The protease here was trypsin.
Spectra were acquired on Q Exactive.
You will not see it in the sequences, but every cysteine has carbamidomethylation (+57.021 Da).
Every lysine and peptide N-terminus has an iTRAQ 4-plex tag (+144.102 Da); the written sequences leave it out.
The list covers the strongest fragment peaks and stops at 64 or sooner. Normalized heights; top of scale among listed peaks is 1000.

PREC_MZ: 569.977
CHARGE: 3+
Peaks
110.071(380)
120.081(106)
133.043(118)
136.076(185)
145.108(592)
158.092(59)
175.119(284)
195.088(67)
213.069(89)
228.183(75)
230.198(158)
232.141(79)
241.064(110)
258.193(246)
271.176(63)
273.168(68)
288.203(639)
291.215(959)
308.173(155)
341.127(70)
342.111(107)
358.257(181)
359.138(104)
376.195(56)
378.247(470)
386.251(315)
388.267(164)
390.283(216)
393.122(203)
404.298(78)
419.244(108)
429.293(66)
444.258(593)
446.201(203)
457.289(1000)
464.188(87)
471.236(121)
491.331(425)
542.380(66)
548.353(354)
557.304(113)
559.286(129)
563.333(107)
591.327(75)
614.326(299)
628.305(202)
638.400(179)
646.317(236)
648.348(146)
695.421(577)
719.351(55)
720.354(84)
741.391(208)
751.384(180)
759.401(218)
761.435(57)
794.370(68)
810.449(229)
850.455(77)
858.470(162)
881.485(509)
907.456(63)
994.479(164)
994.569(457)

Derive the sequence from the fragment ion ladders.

The precursor ion at m/z 569.977 carries charge 3+, so its neutral mass is 1706.909 Da.

Starting from water plus a proton (19.018), the y series reads from the C-terminus:
y1 175.119: +156.101 = R
y2 288.203: +113.084 = L/I
y 557.304: +269.101 = a gap (residues unknown)
y 614.326: +57.022 = G
y 751.384: +137.058 = H
y 850.455: +99.071 = V
Remainder from the last y ion to MH+: 857.46 = a gap (residues unknown)

Take a proton (1.007) as the start and read the b series from the N-terminus:
b 446.201: +445.194 = maybe D + W, after taking off the terminal +144.10; order not shown
b 559.286: +113.085 = L/I
b 646.317: +87.031 = S
b 759.401: +113.084 = L/I
b 858.470: +99.069 = V

Together the steps give <445.194>LSLVVHG<269.101>LR, with each open stretch written as its mass. Read L as L or I.

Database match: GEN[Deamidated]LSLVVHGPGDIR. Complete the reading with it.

The gap of 445.194 is [iTRAQ4plex]-GEN[Deamidated], calculated 445.193.
The gap of 269.101 is PGD, calculated 269.101.
Calculated mass 1706.907 Da; observed 1706.909 Da.

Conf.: probable, 95%
Assignments:
175.119 → y1
288.203 → y2
557.304 → y5
614.326 → y6
751.384 → y7
376.195 → y7²⁺
850.455 → y8
446.201 → b3
559.286 → b4
646.317 → b5
759.401 → b6
858.470 → b7
158.092 → y1-NH3
271.176 → y2-NH3
628.305 → b5-H2O
741.391 → b6-H2O
110.071 → imm. H
145.108 → cleaved tag